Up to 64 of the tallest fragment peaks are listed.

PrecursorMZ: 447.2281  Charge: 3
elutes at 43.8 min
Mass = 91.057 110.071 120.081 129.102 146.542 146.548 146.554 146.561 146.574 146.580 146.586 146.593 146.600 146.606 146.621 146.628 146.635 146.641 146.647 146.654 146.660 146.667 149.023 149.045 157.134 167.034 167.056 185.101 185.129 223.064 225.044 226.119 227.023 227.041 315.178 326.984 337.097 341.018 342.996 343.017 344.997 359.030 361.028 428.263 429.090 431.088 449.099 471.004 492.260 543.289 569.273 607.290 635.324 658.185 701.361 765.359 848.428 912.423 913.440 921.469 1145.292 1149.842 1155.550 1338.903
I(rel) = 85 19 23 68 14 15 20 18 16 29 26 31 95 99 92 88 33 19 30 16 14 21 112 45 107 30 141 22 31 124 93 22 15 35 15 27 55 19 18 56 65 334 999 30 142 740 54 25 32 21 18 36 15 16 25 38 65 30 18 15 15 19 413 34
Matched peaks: F immonium = 120.081, a2 = 157.134, b2 = 185.129, y4-CH4SO = 428.263, y4 = 492.260, y5-CH4SO = 543.289, y10-H2O 2+ = 569.273, y5 = 607.290, y7-CH4SO = 701.361, y7 = 765.359, b8 = 848.428, y8 = 912.423, y10 = 1155.550
Peptide: AIDKFSADGM(+15.99)RL [0.90]
Calculated monoisotopic mass: 1338.6602 Da | Mass error: +1.7 ppm | Matched intensity: 17% | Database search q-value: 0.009 | Organism: Homo sapiens | Neutral mass: 1338.662 Da | Order not shown by the fragments: A1-I2, D3-K4, S6-A7, G9-L12

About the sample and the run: Sample: Homo sapiens. Proteolytic digestion was not part of the sample preparation. The peptides were measured on Orbitrap Fusion.